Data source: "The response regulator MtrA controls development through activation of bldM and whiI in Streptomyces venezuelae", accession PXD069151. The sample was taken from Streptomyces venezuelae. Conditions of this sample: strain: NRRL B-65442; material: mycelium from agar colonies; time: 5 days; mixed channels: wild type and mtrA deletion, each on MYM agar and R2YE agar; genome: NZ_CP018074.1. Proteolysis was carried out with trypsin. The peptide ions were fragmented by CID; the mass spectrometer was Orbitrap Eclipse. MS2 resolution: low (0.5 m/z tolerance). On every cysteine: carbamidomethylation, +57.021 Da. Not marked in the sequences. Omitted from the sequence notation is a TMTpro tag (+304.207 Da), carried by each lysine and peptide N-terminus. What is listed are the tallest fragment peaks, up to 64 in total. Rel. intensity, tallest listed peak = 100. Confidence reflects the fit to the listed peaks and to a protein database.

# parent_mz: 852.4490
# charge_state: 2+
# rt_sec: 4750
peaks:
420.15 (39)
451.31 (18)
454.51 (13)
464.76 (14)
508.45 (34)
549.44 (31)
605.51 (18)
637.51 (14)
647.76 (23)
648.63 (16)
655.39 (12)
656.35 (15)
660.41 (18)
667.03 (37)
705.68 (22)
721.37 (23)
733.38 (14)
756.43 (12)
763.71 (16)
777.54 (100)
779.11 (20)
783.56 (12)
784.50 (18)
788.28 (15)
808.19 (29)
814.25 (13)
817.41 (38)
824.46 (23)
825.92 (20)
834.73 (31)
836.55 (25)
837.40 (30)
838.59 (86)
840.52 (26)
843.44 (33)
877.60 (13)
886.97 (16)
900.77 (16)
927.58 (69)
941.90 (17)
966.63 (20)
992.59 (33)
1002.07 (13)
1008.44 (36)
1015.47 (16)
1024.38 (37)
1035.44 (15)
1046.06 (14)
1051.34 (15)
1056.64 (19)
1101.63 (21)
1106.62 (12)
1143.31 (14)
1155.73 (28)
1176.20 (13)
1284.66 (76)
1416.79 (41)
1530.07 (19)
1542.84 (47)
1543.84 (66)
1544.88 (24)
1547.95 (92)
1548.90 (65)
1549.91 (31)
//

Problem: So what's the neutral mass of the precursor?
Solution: 1702.883 Da, found by subtracting 1.00728 from the m/z and multiplying the difference by 2.

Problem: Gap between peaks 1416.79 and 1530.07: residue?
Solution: The peaks are 113.28 apart, matching leucine or isoleucine (L/I) with residue mass 113.08.

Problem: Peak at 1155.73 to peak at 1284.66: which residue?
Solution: That is a gap of 128.93, so it matches glutamate (E) (residue mass 129.04).

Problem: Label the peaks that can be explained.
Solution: 420.15 b_1+ | 549.44 b_2+ | 660.41 y_5+ | 756.43 y_6-NH3+ | 777.54 b_4+ | 834.73 b_5+ | 843.44 precursor-H2O++ | 927.58 y_8+ | 1056.64 y_9+ | 1101.63 b_8+ | 1155.73 y_10+ | 1284.66 y_11+ | 1416.79 b_10+ | 1530.07 b_11+

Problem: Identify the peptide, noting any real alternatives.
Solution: DEVEGPLGWELR
Match confidence: 99%

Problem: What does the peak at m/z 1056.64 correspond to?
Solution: m/z 1056.64 is assigned as y_9+, that is, the last 9 residues (EGPLGWELR), charge 1+.

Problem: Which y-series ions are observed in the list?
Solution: y5, y8, y9, y10 and y11.

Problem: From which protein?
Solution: DUF3710 domain-containing protein (DEJ47_29050, A0A5P2BHL7), residues 135 to 146 (other genes whose proteins hold it: 2).

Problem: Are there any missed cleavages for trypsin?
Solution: None were missed.